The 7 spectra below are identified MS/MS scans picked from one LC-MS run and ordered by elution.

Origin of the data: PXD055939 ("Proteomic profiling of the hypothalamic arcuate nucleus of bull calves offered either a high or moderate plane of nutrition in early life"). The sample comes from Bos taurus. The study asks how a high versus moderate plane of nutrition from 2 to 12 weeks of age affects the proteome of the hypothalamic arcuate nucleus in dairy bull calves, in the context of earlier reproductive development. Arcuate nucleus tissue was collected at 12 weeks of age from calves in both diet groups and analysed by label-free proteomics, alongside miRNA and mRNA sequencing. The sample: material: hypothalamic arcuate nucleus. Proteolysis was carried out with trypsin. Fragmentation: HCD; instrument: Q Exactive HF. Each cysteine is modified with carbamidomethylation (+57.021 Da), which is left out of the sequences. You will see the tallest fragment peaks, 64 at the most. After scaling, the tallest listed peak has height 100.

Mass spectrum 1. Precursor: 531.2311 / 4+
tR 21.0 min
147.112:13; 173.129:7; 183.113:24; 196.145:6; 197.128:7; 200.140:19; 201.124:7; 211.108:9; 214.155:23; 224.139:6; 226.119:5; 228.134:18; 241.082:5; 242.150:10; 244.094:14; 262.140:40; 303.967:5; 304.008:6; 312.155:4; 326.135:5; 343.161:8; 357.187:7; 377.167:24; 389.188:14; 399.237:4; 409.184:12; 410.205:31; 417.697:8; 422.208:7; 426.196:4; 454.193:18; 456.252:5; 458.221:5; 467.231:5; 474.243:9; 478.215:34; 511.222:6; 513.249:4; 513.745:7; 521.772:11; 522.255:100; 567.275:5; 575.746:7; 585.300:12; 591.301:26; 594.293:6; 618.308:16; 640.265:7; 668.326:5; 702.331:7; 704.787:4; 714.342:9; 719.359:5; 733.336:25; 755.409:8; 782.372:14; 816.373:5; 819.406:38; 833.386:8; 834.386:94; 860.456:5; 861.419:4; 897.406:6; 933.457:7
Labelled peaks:
409.184 → y3
389.188 → y6²⁺
511.222 → y8²⁺
575.746 → y9²⁺
640.265 → y10²⁺
704.787 → y11²⁺
399.237 → b3
456.252 → b4
585.300 → b5
714.342 → b6
357.187 → y6-CH4SO²⁺
Leading candidate: RLEGEEEEEEDPDRSM(ox)R
Posterior probability: 0.90
Precursor mass error: +1.7 ppm; Bonds covered: 9 of 16; Residues whose order the peaks leave open: R1-E3, E10-D11, P12-R14, S15-R17

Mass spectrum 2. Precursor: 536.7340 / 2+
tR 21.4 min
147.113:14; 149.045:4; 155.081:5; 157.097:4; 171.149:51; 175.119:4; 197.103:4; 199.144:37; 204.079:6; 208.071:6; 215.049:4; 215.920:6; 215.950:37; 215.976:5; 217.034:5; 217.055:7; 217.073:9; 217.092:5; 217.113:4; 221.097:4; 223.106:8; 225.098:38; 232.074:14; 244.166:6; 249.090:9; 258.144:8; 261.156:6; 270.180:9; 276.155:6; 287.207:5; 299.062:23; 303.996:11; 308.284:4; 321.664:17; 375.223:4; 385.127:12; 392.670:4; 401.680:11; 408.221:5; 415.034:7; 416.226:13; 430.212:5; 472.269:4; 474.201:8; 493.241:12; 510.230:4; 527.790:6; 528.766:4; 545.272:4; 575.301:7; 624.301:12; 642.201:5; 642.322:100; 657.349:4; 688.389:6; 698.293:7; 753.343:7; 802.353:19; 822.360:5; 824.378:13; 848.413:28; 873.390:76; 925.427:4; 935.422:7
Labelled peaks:
147.113 → y1
261.156 → y2
408.221 → y3
624.301 → y5
753.343 → y6
824.378 → y7
925.427 → y8
249.090 → b2
221.097 → a2
Leading candidate: M(ox)TAETDFNK
Posterior probability: 0.90
Precursor mass error: -0.8 ppm; Bonds covered: 7 of 8; Residues whose order the peaks leave open: T5-D6
Probable co-eluting peptide: SHCIAEVEK [z=2] - b2 225.098, y2 276.155, y3 375.223, b3 385.127, y5 575.301, y6 688.389, b6 698.293, y7 848.413

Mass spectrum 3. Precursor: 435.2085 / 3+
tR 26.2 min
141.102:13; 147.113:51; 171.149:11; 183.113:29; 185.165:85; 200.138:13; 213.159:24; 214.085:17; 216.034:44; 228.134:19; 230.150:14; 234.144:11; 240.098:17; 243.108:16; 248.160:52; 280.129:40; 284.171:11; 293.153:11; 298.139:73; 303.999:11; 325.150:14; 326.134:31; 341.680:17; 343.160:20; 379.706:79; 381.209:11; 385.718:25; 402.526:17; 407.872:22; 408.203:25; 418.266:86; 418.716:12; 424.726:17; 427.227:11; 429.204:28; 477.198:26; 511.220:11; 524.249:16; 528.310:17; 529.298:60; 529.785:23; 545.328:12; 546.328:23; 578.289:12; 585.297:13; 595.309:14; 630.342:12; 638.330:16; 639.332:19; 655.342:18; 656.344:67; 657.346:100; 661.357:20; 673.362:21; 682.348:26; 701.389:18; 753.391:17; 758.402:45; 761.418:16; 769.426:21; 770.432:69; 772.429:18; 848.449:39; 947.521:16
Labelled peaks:
147.113 → y1
234.144 → y2
585.297 → y5
293.153 → y5²⁺
682.348 → y6
341.680 → y6²⁺
753.391 → y7
524.249 → y9²⁺
240.098 → b2-NH3
477.198 → b8-H2O²⁺
429.204 → precursor-H2O³⁺
Leading candidate: QQFM(ox)APHDVSK
Posterior probability: 0.90
Precursor mass error: +0.8 ppm; Bonds covered: 6 of 10; Residues whose order the peaks leave open: F3-M4, H7-V9

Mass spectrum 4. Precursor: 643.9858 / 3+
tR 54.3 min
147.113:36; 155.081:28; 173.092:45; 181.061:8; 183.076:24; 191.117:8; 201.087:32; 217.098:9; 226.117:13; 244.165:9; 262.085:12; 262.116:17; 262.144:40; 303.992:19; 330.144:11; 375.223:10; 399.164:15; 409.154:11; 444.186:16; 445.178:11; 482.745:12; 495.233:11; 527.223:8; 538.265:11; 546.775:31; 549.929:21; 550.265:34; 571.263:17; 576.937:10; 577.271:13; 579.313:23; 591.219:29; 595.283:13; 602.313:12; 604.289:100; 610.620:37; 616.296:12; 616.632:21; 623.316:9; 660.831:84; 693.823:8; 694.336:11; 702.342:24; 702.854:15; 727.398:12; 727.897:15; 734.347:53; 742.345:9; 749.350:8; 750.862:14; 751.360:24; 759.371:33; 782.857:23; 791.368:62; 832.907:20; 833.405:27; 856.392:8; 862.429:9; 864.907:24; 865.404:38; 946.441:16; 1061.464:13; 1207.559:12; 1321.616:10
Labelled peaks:
147.113 → y1
244.165 → y2
602.313 → y6
749.350 → y7
862.429 → y8
Leading candidate: LGTAMSHEIQLM(ox)AEGTPK
Posterior probability: 0.90
Precursor mass error: +1.0 ppm; Bonds covered: 5 of 17; Residues whose order the peaks leave open: L1-Q10, A13-T16

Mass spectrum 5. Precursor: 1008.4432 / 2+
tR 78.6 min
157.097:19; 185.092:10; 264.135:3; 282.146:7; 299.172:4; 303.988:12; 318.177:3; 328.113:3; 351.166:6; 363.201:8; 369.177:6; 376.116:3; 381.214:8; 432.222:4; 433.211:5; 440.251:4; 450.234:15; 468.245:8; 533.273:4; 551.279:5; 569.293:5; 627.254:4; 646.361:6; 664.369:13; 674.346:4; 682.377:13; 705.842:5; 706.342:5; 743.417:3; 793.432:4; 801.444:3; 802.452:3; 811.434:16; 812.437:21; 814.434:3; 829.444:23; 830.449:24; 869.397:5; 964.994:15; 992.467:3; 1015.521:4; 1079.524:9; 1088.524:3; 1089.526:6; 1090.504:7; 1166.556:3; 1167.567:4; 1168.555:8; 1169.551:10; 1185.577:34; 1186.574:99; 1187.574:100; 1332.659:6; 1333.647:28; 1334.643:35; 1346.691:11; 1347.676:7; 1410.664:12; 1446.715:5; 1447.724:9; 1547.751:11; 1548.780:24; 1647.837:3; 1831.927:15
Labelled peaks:
627.254 → y5
1079.524 → y9
1166.556 → y10
1410.664 → y12
705.842 → y12²⁺
376.116 → b3
1015.521 → y9-CH4SO
869.397 → y15-H2O²⁺
706.342 → y12²⁺+i
1167.567 → y10+i
Leading candidate: MEDTEPFSPELLSAM(ox)M(ox)R
Posterior probability: 0.90
Precursor mass error: +1.6 ppm; Bonds covered: 5 of 16; Residues whose order the peaks leave open: M1-D3, T4-E5, P6-F7, P9-L12, S13-R17
Probable co-eluting peptide: SPPSVTLFPPSTEELNGNK [z=2] - b2 185.092, b3 282.146, y3 318.177, b4 369.177, y4 432.222, b5 468.245, b6 569.293, y6 674.346, b7 682.377, b8 829.444, y10 1088.524, y11 1185.577

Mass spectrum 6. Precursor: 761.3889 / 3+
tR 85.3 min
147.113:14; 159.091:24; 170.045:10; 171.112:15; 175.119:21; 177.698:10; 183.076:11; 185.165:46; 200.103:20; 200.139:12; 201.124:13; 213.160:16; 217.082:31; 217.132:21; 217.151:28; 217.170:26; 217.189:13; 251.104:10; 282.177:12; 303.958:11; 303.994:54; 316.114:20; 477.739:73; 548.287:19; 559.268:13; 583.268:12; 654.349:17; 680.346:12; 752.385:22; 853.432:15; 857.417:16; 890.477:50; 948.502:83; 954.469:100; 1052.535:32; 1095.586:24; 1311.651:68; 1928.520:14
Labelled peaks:
175.119 → y1
857.417 → y7
954.469 → y8
477.739 → y8²⁺
559.268 → y9²⁺
200.103 → b2
1052.535 → b10
890.477 → y8-CH4SO
183.076 → b2-NH3
1311.651 → b12-NH3
654.349 → int PVQLTD
Leading candidate: AQAQPVQLTDLYPGM(ox)TYTLR
Posterior probability: 0.90
Precursor mass error: +1.6 ppm; Bonds covered: 6 of 19; Residues whose order the peaks leave open: A1-Q2, A3-D10, G14-L19

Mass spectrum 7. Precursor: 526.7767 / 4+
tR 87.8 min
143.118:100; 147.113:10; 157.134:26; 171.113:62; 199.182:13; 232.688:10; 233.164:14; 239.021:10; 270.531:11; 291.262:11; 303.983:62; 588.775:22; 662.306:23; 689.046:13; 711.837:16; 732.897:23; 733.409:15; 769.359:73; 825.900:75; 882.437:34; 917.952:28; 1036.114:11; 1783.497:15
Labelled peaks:
147.113 → y1
588.775 → y10²⁺
662.306 → y11²⁺
711.837 → y12²⁺
769.359 → y13²⁺
825.900 → y14²⁺
882.437 → y15²⁺
917.952 → y16²⁺
171.113 → b2
143.118 → a2
Leading candidate: AVVALIDVFHQYSGREGDK
Posterior probability: 0.99
Precursor mass error: +1.3 ppm; Bonds covered: 9 of 18; Residues whose order the peaks leave open: A1-V2, H10-D18